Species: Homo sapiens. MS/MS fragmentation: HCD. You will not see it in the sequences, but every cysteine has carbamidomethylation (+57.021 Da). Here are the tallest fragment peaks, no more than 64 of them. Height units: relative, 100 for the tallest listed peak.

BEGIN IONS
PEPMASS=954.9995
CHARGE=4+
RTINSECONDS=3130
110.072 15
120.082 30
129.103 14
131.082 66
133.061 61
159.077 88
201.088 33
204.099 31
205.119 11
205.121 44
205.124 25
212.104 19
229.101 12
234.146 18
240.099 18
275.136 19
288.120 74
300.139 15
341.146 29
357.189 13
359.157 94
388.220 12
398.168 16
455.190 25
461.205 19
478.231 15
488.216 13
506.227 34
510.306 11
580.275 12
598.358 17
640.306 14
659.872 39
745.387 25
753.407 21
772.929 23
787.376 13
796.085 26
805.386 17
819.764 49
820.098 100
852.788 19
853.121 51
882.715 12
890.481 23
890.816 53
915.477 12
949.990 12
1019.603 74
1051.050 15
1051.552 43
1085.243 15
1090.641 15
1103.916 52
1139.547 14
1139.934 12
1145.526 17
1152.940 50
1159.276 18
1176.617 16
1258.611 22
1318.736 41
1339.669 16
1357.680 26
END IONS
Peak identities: 820.098 [y25^3 M+1] | 359.157 [int SAEA] | 1019.603 [y10] | 288.120 [int SAE] | 890.816 [y27^3 M+1] | 853.121 [y26^3 M+1] | 819.764 [y25^3] | 1318.736 [y13] | 659.872 [y13^2] | 120.082 [imm(F)] | 796.085 [y24^3] | 890.481 [y27^3] | 852.788 [y26^3] | 234.146 [y2] | 598.358 [y6] | 1051.050 [y22^2] | 1090.641 [y11] | 300.139 [int APM] | 129.103 [y1-H2O] | 357.189 [int AER] | 388.220 [int TKSA] | 229.101 [b1] | 510.306 [y10^2]
Candidates:
  [+42.0106]-WTKSAEAFGKIVAERPGTNSTGPAPMAPPRAPGPLSK: 90%
Elemental formula: C170H270N48O50S; Calculated monoisotopic mass: 3815.9781 Da; Mass error: -2.4 ppm; Backbone bonds with an ion: 11 of 36; From protein: Transcription intermediary factor 1-beta (TRIM28, Q13263); Location: 398-434; Measured neutral mass: 3815.969 Da; Residues whose order the peaks leave open: T2-K10, E14-R15, P16-A24, P25-M26, P28-A31, P32-L35, S36-K37